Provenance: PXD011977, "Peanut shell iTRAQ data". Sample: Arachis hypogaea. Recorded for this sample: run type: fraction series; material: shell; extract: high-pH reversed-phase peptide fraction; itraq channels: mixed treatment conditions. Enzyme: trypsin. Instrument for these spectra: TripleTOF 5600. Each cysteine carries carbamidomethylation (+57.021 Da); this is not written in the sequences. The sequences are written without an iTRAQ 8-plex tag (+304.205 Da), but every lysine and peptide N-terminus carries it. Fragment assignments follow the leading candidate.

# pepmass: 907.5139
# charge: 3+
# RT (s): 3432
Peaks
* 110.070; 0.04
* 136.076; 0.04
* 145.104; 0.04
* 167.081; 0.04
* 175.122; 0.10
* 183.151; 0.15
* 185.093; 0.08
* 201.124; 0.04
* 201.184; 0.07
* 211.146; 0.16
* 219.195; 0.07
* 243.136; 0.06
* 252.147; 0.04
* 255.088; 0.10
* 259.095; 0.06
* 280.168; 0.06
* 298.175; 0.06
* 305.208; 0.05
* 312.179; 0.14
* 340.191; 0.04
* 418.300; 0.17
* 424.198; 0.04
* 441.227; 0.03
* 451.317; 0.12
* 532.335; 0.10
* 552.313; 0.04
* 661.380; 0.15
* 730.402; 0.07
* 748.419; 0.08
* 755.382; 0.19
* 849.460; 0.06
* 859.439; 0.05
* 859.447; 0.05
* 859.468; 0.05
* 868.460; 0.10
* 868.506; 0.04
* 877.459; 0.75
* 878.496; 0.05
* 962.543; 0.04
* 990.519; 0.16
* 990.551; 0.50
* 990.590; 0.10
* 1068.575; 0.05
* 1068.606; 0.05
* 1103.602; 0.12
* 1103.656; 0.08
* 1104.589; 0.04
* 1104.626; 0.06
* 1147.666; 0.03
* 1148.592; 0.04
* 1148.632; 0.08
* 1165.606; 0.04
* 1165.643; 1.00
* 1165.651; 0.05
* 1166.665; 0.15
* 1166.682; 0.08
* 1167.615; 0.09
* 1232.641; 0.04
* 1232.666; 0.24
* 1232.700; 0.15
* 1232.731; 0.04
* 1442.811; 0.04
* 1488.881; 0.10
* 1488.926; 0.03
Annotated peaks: 175.122 y1 +R, 312.179 y2 +H, 441.227 y3 +E, 755.382 y6 +SNL, 868.460 y7 +L, 1068.575 y9 +SI, 1165.643 y10 +P, 1488.881 y13 +PLI, 418.300 b1 +L, 532.335 b2 +N, 661.380 b3 +E, 748.419 b4 +S, 877.459 b5 +E, 990.551 b6 +I, 1232.666 b8 +IE, 1442.811 b10 +PL, 424.198 y3-NH3, 1148.592 y10-NH3, 730.402 b4-H2O, 859.447 b5-H2O, 849.460 a5, 167.081 internal PS-H2O, 183.151 internal PL-CO, 185.093 internal PS, 201.124 internal SI, 211.146 internal PL, 243.136 internal EI, 280.168 internal IPS-H2O, 298.175 internal IPS, 340.191 internal IEP, 110.070 immonium H
Likeliest peptide: LNESEIIEPLIPSILSNLEHR, firm, 99%
Modified residues: only the fixed ones; Elemental formula: C114[13C]7H202N31[15N]O38; Calculated mass: 2719.5063 Da; Explained intensity: 68%; Cleavages seen: 15 of 20; Precursor neutral mass: 2719.520 Da; Stretches of unproven order: I7-E8, P9-L10, S13-I14, S16-L18